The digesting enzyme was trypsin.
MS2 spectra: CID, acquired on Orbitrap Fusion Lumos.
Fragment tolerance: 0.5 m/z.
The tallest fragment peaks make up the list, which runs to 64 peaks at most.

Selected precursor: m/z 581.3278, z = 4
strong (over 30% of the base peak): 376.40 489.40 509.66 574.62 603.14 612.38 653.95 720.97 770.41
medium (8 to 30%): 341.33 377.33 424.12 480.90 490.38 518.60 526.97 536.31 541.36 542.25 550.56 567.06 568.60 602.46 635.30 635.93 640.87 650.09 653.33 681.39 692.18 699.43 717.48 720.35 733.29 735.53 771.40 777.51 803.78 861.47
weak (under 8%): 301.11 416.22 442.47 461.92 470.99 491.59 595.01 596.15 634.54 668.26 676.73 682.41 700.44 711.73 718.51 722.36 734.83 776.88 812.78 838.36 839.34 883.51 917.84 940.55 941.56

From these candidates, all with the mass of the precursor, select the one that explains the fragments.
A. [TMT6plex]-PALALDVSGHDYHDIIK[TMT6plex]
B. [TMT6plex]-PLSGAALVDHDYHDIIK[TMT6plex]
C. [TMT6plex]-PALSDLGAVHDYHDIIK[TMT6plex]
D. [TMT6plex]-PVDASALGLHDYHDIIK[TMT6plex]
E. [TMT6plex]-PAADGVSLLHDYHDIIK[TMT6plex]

Selected: D, [TMT6plex]-PVDASALGLHDYHDIIK[TMT6plex]. Matched b and y ions: 18 for A, 21 for B, 20 for C, 31 for D and 21 for E.

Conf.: 0.99
Peak assignments: {"y1": 376.40, "y1 13C": 377.33, "y8^3": 424.12, "b8^2": 470.99, "y10^3": 480.90, "y2": 489.40, "y2 13C": 490.38, "y11^3 or b9-H2O^2": 518.60, "b3": 541.36, "y12^3": 542.25, "y7^2": 567.06, "b14^3": 574.62, "y3": 602.46, "b4": 612.38, "y8^2": 635.30, "b11^2": 653.33, "b5-H2O": 681.39, "b5-H2O 13C": 682.41, "y9^2": 692.18, "b5": 699.43, "y4": 717.48, "y4 13C": 718.51, "y10^2": 720.35, "b12^2": 734.83, "b6": 770.41, "b6 13C": 771.40, "y11^2": 776.88, "b7": 883.51, "b8": 940.55}